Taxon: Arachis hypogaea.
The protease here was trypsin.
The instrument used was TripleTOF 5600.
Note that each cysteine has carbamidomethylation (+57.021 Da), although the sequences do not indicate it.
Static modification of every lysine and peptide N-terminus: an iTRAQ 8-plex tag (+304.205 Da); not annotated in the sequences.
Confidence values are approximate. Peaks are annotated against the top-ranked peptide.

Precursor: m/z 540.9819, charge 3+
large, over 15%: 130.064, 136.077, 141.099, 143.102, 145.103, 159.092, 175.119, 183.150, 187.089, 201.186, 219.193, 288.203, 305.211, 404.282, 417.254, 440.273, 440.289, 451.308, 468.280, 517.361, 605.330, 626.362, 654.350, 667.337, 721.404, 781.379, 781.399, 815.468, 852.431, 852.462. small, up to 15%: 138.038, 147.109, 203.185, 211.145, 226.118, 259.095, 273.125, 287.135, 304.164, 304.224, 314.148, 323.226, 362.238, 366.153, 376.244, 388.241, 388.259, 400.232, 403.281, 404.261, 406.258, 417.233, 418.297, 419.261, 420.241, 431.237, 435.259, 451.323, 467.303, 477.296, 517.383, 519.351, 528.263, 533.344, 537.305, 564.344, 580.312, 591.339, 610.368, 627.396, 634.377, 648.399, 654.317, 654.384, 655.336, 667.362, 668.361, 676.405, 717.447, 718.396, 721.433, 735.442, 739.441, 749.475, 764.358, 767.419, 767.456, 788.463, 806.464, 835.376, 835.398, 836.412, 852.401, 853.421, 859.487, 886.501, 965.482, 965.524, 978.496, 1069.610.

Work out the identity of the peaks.
ion	m/z
y1 +R	175.119
y2 +L	288.203
y5 +TTD	605.330
y6 +L	718.396
y7 +P	815.468
y8 +A	886.501
b1 +V	404.282
b2 +L	517.361
b3 +M	648.399
b4 +S	735.442
b5 +A	806.464
b5-H2O	788.463
whole tag	305.211

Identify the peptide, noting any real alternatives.
VLMSAPLTTDLR
Probability correct: 0.99

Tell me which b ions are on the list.
b1, b2, b3, b4 and b5.

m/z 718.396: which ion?
The ion y6 accounts for m/z 718.396: the last 6 residues (LTTDLR), charge 1+.

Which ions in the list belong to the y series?
y1, y2, y5, y6, y7 and y8.